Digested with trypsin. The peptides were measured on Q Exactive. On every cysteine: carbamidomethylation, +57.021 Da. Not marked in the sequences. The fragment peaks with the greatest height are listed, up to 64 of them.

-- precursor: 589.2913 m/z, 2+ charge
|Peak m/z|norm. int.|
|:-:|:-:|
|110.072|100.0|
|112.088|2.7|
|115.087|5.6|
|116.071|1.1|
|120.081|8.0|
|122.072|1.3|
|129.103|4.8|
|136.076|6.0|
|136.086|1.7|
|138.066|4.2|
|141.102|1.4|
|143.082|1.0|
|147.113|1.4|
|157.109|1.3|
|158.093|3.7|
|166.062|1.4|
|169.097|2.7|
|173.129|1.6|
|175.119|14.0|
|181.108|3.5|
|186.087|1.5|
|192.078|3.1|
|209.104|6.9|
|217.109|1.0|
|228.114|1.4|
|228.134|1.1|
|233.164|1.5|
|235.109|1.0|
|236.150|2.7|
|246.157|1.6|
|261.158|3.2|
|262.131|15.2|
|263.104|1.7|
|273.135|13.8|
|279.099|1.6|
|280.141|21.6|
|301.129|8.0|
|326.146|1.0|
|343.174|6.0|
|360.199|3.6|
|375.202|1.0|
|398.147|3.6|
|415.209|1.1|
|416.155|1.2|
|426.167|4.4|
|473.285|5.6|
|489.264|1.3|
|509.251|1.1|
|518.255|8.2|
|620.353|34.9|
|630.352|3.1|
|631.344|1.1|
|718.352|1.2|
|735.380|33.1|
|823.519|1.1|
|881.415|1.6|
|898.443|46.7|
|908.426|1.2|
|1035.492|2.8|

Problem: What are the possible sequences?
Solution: AAHYDFLNAR (confidence 99%)

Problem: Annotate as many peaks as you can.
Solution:
  110.072 H immonium
  112.088 R-NH3 immonium
  115.087 a2
  120.081 F immonium
  136.076 Y immonium
  143.082 b2
  157.109 y1-H2O
  158.093 y1-NH3
  175.119 y1
  181.108 internal AH-CO
  186.087 internal NA
  209.104 internal AH
  228.134 internal LN
  233.164 internal FL-CO
  235.109 internal DF-CO
  246.157 y2
  261.158 internal FL
  262.131 b3-H2O
  263.104 internal DF
  273.135 internal HY-CO
  279.099 internal YD
  280.141 b3
  301.129 internal HY
  343.174 y3-NH3
  360.199 y3
  375.202 internal FLN
  416.155 internal HYD
  426.167 internal YDF
  473.285 y4
  509.251 y8-H2O 2+
  518.255 y8 2+
  620.353 y5
  718.352 y6-NH3
  735.380 y6
  881.415 y7-NH3
  898.443 y7

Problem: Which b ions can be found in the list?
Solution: b2 and b3.

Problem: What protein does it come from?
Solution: Leucine--tRNA ligase, cytoplasmic (leu-6, P10857), residues 863 to 872.

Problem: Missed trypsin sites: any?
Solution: None present.

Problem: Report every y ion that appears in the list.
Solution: y1, y2, y3, y4, y5, y6, y7 and y8.